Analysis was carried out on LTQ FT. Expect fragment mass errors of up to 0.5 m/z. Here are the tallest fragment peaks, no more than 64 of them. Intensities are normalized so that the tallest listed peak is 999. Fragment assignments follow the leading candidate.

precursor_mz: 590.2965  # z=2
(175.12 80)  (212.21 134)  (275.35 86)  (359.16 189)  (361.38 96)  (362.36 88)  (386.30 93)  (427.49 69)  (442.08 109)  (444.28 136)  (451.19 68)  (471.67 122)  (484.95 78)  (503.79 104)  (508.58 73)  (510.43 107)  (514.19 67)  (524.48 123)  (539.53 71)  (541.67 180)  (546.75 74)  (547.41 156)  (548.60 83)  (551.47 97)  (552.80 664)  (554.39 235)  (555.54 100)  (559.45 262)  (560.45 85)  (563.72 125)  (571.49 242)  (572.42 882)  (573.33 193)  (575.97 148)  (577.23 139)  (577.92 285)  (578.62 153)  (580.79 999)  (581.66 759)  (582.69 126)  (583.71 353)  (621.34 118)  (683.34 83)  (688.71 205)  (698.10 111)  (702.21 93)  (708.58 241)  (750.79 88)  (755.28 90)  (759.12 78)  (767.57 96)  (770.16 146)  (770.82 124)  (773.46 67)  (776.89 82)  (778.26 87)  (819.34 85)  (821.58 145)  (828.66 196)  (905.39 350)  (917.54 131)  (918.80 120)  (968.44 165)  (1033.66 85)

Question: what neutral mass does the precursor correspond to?
By the relation M = (m/z − 1.00728) × 2, M is 1178.578 Da.

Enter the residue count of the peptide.
Length: 10 residues.

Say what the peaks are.
212.21	b2
275.35	y2
359.16	b3
444.28	a4
484.95	y8²⁺
559.45	b5
560.45	b5 M+1
580.79	precursor-H2O²⁺
621.34	y5
708.58	y6
773.46	b7-NH3
821.58	y7
905.39	b8
968.44	y8
1033.66	b9

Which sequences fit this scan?
PNFLSAC[Carbamidomethyl]DKK, confident

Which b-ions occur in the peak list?
b2, b3, b5, b8 and b9.

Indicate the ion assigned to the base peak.
That peak, m/z 580.79, is precursor-H2O²⁺: the whole peptide after loss of water.

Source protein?
Protein S100-A7A (S100A7A, Q86SG5), residues 41 to 50 (not unique: other genes encoding it, 1).

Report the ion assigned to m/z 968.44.
m/z 968.44 is assigned as y8, that is, the last 8 residues (FLSACDKK), charge 1+.